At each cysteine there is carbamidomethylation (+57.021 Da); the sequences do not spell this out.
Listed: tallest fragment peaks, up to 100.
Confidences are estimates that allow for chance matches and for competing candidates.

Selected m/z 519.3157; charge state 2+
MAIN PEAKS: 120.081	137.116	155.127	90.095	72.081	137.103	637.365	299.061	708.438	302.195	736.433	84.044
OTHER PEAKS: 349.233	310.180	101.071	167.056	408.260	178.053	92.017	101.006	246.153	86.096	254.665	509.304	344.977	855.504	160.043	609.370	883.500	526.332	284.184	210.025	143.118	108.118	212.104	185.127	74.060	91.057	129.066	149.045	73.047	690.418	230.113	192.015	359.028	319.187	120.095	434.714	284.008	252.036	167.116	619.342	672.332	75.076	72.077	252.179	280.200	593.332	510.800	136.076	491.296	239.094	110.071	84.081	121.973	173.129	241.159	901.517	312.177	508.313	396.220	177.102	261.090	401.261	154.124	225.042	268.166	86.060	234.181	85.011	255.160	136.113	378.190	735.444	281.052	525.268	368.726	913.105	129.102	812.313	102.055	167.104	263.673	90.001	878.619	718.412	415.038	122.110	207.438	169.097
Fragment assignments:
* 120.081 = Imm-F
* 137.116 = y1-H2O
* 155.127 = y1
* 72.081 = Imm-V
* 637.365 = b5
* 708.438 = a6
* 302.195 = y2
* 736.433 = b6
* 84.044 = Imm-Q-NH3
* 310.180 = b5-H2O 2+
* 101.071 = Imm-Q
* 408.260 = b3
* 246.153 = b4-H2O 2+
* 86.096 = Imm-L/I
* 509.304 = b4
* 855.504 = a7
* 609.370 = a5
* 883.500 = b7
* 284.184 = y2-H2O
* 74.060 = Imm-T
* 319.187 = b5 2+
* 280.200 = b2
* 510.800 = precursor-NH3 2+
* 491.296 = b4-H2O
* 401.261 = y3
* 255.160 = b4 2+
* 368.726 = b6 2+
* 718.412 = b6-H2O
First choice: R(+10)LQTQVFK(+8)
Conf.: 99%
Calculated monoisotopic mass: 1036.6148 Da | Precursor mass error: +1.9 ppm | Matched intensity: 56% | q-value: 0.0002 | Protein's organism: Homo sapiens | Neutral mass: 1036.617 Da | Residues whose order the peaks leave open: R1-L2

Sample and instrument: Source organism: Homo sapiens. Sample details: strain: HEK293; material: cells; extract: streptavidin pulldown; silac mix: light naive cells vs heavy SBP-tagged eIF4A1-expressing cells. Digestion: trypsin. Instrument | Q Exactive.